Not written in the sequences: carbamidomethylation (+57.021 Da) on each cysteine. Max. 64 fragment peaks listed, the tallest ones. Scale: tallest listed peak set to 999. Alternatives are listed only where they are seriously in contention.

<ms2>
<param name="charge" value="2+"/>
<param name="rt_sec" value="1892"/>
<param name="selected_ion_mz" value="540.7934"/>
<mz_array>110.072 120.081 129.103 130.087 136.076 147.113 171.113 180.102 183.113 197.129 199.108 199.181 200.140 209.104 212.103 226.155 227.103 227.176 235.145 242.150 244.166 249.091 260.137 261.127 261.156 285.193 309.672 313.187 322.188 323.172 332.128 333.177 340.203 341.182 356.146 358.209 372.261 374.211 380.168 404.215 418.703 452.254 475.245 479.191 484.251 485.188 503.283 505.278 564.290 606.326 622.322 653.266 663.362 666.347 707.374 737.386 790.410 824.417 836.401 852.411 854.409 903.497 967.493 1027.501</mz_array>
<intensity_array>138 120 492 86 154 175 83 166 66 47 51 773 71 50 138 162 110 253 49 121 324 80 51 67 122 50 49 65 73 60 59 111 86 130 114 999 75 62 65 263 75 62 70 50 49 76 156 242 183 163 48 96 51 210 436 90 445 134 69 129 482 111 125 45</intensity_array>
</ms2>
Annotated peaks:
m/z 147.113: y1
m/z 261.156: y2
m/z 358.209: y3
m/z 505.278: y4
m/z 606.326: y5
m/z 707.374: y6
m/z 854.409: y7
m/z 967.493: y8
m/z 484.251: y8 2+
m/z 227.176: b2
m/z 374.211: b3
m/z 129.103: y1-H2O
m/z 130.087: y1-NH3
m/z 341.182: y3-NH3
m/z 790.410: y7-CH4SO
m/z 836.401: y7-H2O
m/z 418.703: y7-H2O 2+
m/z 903.497: y8-CH4SO
m/z 452.254: y8-CH4SO 2+
m/z 475.245: y8-H2O 2+
m/z 199.181: a2
m/z 212.103: PN internal
m/z 249.091: M[+15.9949]T internal
m/z 261.127: LM[+15.9949] internal
m/z 120.081: immonium F
Best match: ILM[+15.9949]TTFPNK (99%)
Calculated mass: 1079.5685 Da
Bonds covered: 8 of 8
Protein match: NSFL1 cofactor p47 (NSFL1C, Q9UNZ2)
Taxon: Homo sapiens
Observed mass: 1079.572 Da

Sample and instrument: Species of origin: Homo sapiens. Peptide fragmentation: HCD.